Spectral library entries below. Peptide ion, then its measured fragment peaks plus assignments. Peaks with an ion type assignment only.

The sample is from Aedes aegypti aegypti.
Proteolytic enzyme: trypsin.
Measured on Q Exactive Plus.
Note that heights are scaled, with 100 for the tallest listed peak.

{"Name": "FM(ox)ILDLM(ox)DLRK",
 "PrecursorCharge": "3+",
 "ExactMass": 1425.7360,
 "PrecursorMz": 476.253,
 "peak_mz": [120.081,129.102,130.087,147.113,208.653,231.113,295.111,307.685,339.684,342.202,364.227,374.212,396.227,408.196,416.298,421.744,453.741,454.920,478.283,510.281,531.325,534.826,566.824,572.304,608.342,614.360,636.307,640.347,678.360,685.392,791.445,842.475,888.461,906.467,955.553,1019.553],
 "ab": [100,7,5,5,2,10,17,2,4,5,3,1,11,5,16,4,4,2,5,13,15,5,7,5,5,10,5,1,7,2,6,14,1,17,6,6],
 "ion": ["imm(F)","y1-H2O","y1-NH3","y1","y3(2+)","b2-CH4SO","b2","y5-CH4SO(2+)","y5(2+)","internal-ILD","y6-CH4SO(2+)","internal-M(ox)IL","y6(2+)","b3","y3","y7-CH4SO(2+)","y7(2+)","parent-CH4SO(3+)","y8-CH4SO(2+)","y8(2+)","y4","y9-CH4SO(2+)","y9(2+)","b5-CH4SO","y10-CH4SO(2+)","y5-CH4SO","b5","y10(2+)","y5","b6-CH4SO","y6","y7-CH4SO","y7-H2O","y7","y8-CH4SO","y8"]}
Assignment confidence: 99%

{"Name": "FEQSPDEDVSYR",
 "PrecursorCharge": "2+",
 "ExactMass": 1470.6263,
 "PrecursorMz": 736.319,
 "peak_mz": [101.071,102.055,120.081,136.076,175.119,185.091,188.103,198.087,213.086,216.098,240.098,249.123,258.108,277.118,300.119,327.129,338.181,342.130,345.141,387.165,405.177,425.214,457.155,464.214,474.198,481.714,490.719,492.208,524.282,534.235,556.226,589.258,639.309,750.340,768.350,883.375,962.422,963.411,980.430,1049.450,1067.461,1177.501,1178.498,1195.523,1306.560,1324.555],
 "ab": [26,4,46,3,10,2,6,8,4,14,8,43,5,29,1,4,4,3,2,2,14,14,5,1,2,3,19,4,21,3,1,14,12,2,19,12,2,2,100,2,49,5,16,15,1,3],
 "ion": ["imm(Q)","imm(E)","imm(F)","imm(Y)","y1","internal-SP","internal-QS-CO","internal-QS-H2O","internal-PD","internal-QS","internal-EQ-H2O","a2","internal-EQ","b2","internal-SPD","internal-EQS-H2O","y2","internal-PDE","internal-EQS","b3-H2O","b3","y3","internal-PDED","a4","b4-H2O","y8-H2O(2+)","y8(2+)","b4","y4","y9(2+)","internal-PDEDV","b5","y5","y6-H2O","y6","y7","y8-H2O","y8-NH3","y8","y9-H2O","y9","y10-H2O","y10-NH3","y10","y11-H2O","y11"]}
Assignment confidence: 99%